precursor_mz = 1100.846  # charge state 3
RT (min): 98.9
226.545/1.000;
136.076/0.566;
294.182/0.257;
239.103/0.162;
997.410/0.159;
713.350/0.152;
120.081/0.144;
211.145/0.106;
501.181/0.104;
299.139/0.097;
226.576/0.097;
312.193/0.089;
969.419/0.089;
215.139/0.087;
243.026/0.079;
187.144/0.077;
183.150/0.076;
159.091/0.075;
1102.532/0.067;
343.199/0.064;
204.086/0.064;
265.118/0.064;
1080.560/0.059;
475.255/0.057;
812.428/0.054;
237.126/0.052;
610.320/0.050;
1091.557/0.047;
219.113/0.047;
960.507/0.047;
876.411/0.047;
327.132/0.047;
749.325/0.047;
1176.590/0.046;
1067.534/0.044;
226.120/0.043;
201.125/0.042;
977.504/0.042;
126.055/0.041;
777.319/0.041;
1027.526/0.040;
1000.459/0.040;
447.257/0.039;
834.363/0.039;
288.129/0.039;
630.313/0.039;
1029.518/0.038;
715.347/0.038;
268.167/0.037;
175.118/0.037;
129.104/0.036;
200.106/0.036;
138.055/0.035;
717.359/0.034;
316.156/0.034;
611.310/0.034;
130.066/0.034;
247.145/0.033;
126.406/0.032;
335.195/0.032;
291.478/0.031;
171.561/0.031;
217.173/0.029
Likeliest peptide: TLQWTSINTAFAEQPQC[+57.0215]DYLGYPLTYYG
Assignment confidence: fairly high, 90%
Modified residues: carbamidomethylation on C17
Molecular formula: C152H214N34O47S
Theoretical neutral mass: 3299.5121 Da
Matched intensity: 36%
Source protein: Carboxylic ester hydrolase (FOMPIDRAFT_147026, S8FFC3)
Protein positions: 568-595
Neutral mass: 3299.516 Da
Order not fixed by the main ion series: T1-L2, W4-S6, I7-G21, P23-Y26, Y27-G28
Explained peaks:
226.545/1.000 "?";
136.076/0.566 "immonium Y";
294.182/0.257 "internal PLT-H2O";
239.103/0.162 "y2";
997.410/0.159 "?";
713.350/0.152 "y6";
120.081/0.144 "immonium F";
211.145/0.106 "?";
501.181/0.104 "?";
299.139/0.097 "?";
226.576/0.097 "?";
312.193/0.089 "internal PLT";
969.419/0.089 "?";
215.139/0.087 "b2";
243.026/0.079 "?";
187.144/0.077 "a2";
183.150/0.076 "?";
159.091/0.075 "immonium W";
1102.532/0.067 "?";
343.199/0.064 "b3";
204.086/0.064 "?";
265.118/0.064 "?";
1080.560/0.059 "?";
475.255/0.057 "internal YPLT";
812.428/0.054 "b7-H2O";
237.126/0.052 "?";
610.320/0.050 "?";
1091.557/0.047 "?";
219.113/0.047 "?";
960.507/0.047 "?";
876.411/0.047 "y7";
327.132/0.047 "?";
749.325/0.047 "?";
1176.590/0.046 "?";
1067.534/0.044 "?";
226.120/0.043 "?";
201.125/0.042 "?";
977.504/0.042 "?";
126.055/0.041 "?";
777.319/0.041 "internal PQC[+57.0215]DYL";
1027.526/0.040 "b9-H2O";
1000.459/0.040 "?";
447.257/0.039 "?";
834.363/0.039 "?";
288.129/0.039 "?";
630.313/0.039 "?";
1029.518/0.038 "?";
715.347/0.038 "?";
268.167/0.037 "?";
175.118/0.037 "?";
129.104/0.036 "?";
200.106/0.036 "?";
138.055/0.035 "?";
717.359/0.034 "b6";
316.156/0.034 "?";
611.310/0.034 "?";
130.066/0.034 "?";
247.145/0.033 "?";
126.406/0.032 "?";
335.195/0.032 "?";
291.478/0.031 "?";
171.561/0.031 "?";
217.173/0.029 "?"

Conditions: Organism: Fomitopsis pinicola. Proteolysis was carried out with trypsin. Source instrument: Orbitrap Exploris 480.